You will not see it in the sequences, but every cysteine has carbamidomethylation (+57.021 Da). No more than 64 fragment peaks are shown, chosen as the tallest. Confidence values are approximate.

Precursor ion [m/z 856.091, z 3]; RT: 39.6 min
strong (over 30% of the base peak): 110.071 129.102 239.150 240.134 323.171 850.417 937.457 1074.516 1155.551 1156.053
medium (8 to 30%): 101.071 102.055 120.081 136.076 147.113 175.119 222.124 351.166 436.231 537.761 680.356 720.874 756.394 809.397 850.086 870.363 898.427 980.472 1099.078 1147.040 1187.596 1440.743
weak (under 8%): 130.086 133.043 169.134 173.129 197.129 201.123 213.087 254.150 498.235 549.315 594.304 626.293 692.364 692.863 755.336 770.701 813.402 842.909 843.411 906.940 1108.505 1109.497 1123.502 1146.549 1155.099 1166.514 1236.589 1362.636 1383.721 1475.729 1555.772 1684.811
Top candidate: QKPD[-18.0106]GVFQEDGPVIHQEMIGGFR - probable
PTMs: dehydration on D4
Molecular formula: C114H172N32O34S
Matched intensity: 79%
Protein match: Complement C3 (C3, P01027)
Location: 1112-1134
Organism: Mus musculus
Neutral mass: 2565.251 Da
Peak assignments:
ion	m/z
a1	101.071
Imm-E	102.055
Imm-H	110.071
b2-H2O²⁺	120.081
int. PV-CO	169.134
y1	175.119
int. PV	197.129
b2-H2O	239.150
b2-NH3	240.134
int. GPV	254.150
int. KPD[-18.0106]	323.171
int. PD[-18.0106]GV	351.166
y4	436.231
int. PD[-18.0106]GVF	498.235
y9²⁺	537.761
y5	549.315
y10²⁺	594.304
int. PD[-18.0106]GVFQ	626.293
y6	680.356
y12²⁺	692.364
y12²⁺ isotope	692.863
y13²⁺	720.874
y21³⁺	770.701
y7	809.397
y22³⁺	813.402
y15²⁺	842.909
y15²⁺ isotope	843.411
parent-H2O³⁺	850.086
parent-NH3³⁺	850.417
y16-NH3²⁺	898.427
y16²⁺	906.940
y8	937.457
y17²⁺	980.472
y9	1074.516
b10-H2O	1108.505
b10-NH3	1109.497
y21-H2O²⁺	1146.549
y21-NH3²⁺	1147.040
y21²⁺	1155.551
y21²⁺ isotope	1156.053
b11-NH3	1166.514
y10	1187.596
b13-NH3	1362.636
y12	1383.721
y13	1440.743
b14-NH3	1475.729
y14	1555.772
y15	1684.811

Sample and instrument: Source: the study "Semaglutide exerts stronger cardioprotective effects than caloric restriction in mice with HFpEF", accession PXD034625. The biological source of the sample is Mus musculus. Conditions of this sample: material: blood plasma. Digestion enzyme: trypsin. The data were collected using HCD fragmentation.